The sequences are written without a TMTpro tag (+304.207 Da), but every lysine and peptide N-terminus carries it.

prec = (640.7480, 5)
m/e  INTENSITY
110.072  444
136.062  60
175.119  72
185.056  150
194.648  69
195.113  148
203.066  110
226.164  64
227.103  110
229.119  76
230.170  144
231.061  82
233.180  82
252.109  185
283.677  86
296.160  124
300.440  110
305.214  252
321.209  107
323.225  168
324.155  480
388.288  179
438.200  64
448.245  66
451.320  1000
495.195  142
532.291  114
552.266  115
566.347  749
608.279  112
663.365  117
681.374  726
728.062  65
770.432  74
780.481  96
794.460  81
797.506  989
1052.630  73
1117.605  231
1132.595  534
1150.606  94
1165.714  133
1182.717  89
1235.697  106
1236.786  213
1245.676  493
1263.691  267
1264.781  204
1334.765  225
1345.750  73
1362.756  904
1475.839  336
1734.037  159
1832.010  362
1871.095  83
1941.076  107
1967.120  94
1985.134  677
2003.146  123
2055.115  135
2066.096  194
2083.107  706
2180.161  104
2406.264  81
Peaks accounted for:
| m/z | ion |
|---|---|
| 110.072 | imm. H |
| 195.113 | int. PP |
| 203.066 | int. DD-CO |
| 226.164 | y1++ |
| 227.103 | int. PE |
| 229.119 | int. ID |
| 231.061 | int. DD |
| 252.109 | int. HN |
| 283.677 | y2++ |
| 305.214 | cleaved tag |
| 324.155 | int. PPE |
| 438.200 | int. NPPE |
| 448.245 | b4++ |
| 451.320 | y1 |
| 495.195 | int. NEHN |
| 532.291 | b6++ |
| 552.266 | int. PPEID |
| 566.347 | y2 |
| 663.365 | y3-H2O |
| 681.374 | y3 |
| 794.460 | y4 |
| 797.506 | b4-H3PO4 |
| 1052.630 | b7-H3PO4 |
| 1117.605 | y7 |
| 1132.595 | b7-H2O |
| 1150.606 | b7 |
| 1165.714 | b8-H3PO4 |
| 1235.697 | a8 |
| 1245.676 | b8-H2O |
| 1263.691 | b8 |
| 1264.781 | b9-H3PO4 |
| 1334.765 | a9 |
| 1362.756 | b9 |
| 1475.839 | b10 |
| 1734.037 | b13-H3PO4 |
| 1832.010 | b13 |
| 1871.095 | b14-H3PO4 |
| 1985.134 | b15-H3PO4 |
| 2055.115 | a15 |
| 2066.096 | b15-NH3 |
| 2083.107 | b15 |
| 2180.161 | b16 |
| 2406.264 | b18 |
Match: RRPT(+79.97)PASLVILNEHNPPEIDDK (confidence 0.99)
Modified residues: phosphorylation on T4
Chemical formula: C125[13C]14H230N35[15N]4O44P
Calculated mass: 3198.7048 Da
Mass error: -0.4 ppm
Backbone bonds with an ion: 13 of 21
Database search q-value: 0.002
Source protein: Protein phosphatase 1 regulatory subunit 1C (PPP1R1C, Q8WVI7)
Taxon: Homo sapiens
Neutral mass: 3198.704 Da

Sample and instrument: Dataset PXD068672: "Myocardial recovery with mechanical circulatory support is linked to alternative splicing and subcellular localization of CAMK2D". In terms of species, the sample is from Homo sapiens. Recorded for this sample: material: left ventricular myocardium. The digesting enzyme was trypsin. MS instrument: Q Exactive HF-X. The software merged each recognised isotope cluster into one peak at charge 1.